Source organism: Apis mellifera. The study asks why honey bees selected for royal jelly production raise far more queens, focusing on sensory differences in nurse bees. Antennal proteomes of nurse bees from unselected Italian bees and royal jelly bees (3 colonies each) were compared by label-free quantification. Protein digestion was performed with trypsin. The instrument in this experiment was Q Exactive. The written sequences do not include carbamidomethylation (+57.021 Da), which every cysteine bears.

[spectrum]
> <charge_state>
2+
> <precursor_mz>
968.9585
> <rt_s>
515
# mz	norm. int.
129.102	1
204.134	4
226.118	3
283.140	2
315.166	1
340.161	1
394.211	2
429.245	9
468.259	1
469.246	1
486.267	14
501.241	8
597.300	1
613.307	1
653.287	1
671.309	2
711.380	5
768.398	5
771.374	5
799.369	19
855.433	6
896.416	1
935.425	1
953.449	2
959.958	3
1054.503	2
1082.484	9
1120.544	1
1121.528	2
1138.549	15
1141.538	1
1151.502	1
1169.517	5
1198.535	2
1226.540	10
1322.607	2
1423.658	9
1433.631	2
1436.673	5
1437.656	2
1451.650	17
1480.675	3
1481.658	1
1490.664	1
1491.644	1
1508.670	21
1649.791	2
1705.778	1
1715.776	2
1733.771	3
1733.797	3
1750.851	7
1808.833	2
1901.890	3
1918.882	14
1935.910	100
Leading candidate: GETGRP[+15.9949]GQPGESGPQGPQGK (confidence 75%); else another sequence or form (confidence 25%)
Annotated peaks:
ion	m/z
y1-H2O+	129.102
y2+	204.134
QP internal	226.118
GQP internal	283.140
y3-NH3+	315.166
GQPG internal	340.161
y4+	429.245
y5+	486.267
b5+	501.241
y6-NH3+	597.300
b7+	671.309
y7+	711.380
y8+	768.398
a8+	771.374
b8+	799.369
y9+	855.433
b9+	896.416
b10-H2O+	935.425
b10+	953.449
prec-H2O++	959.958
b11+	1082.484
y12-H2O+	1120.544
y12-NH3+	1121.528
y12+	1138.549
b12-H2O+	1151.502
b12+	1169.517
b13+	1226.540
a15+	1423.658
b15-H2O+	1433.631
y15+	1436.673
b15+	1451.650
a16+	1480.675
b16-H2O+	1490.664
b16-NH3+	1491.644
b16+	1508.670
y17+	1649.791
a18+	1705.778
b18-H2O+	1715.776
b18+	1733.771
y18+	1750.851